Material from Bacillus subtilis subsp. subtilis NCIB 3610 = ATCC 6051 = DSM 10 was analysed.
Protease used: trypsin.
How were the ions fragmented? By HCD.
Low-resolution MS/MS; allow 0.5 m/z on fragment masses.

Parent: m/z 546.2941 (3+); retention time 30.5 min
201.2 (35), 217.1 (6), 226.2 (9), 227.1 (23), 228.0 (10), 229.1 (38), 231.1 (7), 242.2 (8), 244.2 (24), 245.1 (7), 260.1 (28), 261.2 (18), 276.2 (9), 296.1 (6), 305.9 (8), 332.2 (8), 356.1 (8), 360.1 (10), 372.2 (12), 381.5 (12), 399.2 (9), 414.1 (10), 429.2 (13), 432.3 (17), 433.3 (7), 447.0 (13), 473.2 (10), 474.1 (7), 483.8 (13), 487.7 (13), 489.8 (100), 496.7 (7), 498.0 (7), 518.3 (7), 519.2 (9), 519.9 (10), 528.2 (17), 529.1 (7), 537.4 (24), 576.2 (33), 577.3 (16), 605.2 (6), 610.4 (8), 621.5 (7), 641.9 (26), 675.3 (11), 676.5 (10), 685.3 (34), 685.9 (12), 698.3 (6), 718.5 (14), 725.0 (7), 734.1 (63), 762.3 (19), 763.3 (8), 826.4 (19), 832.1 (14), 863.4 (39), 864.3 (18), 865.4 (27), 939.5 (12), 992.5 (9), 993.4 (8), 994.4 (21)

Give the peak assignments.
y3 = 360.1, y4 = 473.2, y5 = 610.4, y5 2+ = 305.9, y7 = 826.4, y7 2+ = 414.1, y8 = 939.5, y9 2+ = 519.9, y11 2+ = 641.9, y12 2+ = 685.3, y13 2+ = 734.1, y13 3+ = 489.8, b7 = 698.3, y13-H2O 2+ = 725.0

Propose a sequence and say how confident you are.
AVPSEDVLSEHLGRK
Reliability: high, 99%
Competing matches: none found

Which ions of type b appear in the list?
b7.